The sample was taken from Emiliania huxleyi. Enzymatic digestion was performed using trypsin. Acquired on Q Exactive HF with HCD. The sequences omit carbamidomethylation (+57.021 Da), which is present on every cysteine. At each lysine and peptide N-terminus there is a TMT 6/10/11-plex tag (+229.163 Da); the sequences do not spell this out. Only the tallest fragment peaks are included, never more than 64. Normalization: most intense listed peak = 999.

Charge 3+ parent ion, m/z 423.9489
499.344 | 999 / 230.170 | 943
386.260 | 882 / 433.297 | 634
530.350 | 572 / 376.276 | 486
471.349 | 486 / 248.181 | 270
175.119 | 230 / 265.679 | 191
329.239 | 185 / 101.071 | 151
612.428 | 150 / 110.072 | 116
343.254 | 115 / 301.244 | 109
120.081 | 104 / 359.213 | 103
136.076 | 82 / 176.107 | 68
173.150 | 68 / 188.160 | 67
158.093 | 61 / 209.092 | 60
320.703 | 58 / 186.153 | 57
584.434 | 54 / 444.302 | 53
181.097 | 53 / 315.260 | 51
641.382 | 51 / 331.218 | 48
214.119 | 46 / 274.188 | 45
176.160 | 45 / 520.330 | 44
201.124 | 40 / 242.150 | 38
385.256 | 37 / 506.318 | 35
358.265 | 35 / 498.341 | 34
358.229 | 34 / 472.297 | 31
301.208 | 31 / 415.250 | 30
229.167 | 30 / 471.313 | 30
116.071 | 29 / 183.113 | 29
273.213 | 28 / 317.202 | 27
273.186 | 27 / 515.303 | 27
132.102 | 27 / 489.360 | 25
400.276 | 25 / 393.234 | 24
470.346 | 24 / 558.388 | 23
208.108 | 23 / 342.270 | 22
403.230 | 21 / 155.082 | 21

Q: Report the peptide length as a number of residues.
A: Residue count: 8.

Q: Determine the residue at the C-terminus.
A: Lysine, i.e. K.

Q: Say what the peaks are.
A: y1 = 376.28, y2 = 433.30, y3 = 530.35, y3^2 = 265.68, b1 = 329.24, b2 = 386.26, b3 = 499.34, b4 = 612.43, y4-17 = 641.38, a1 = 301.24, a2 = 358.27, a3 = 471.35, a4 = 584.43, internal PG = 155.08, internal IQ = 242.15, Q immonium = 101.07, cleaved tag = 230.17

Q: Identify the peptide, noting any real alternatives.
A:
#1 VGIIQPGK	near certain, 99%

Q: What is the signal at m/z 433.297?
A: That peak, m/z 433.297, is y2: the last 2 residues (GK), charge 1+.

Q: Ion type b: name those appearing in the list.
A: b1, b2, b3 and b4.

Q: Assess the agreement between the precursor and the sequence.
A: The calculated m/z is 423.9480, so the error is +2.1 ppm.

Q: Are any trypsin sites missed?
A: Zero.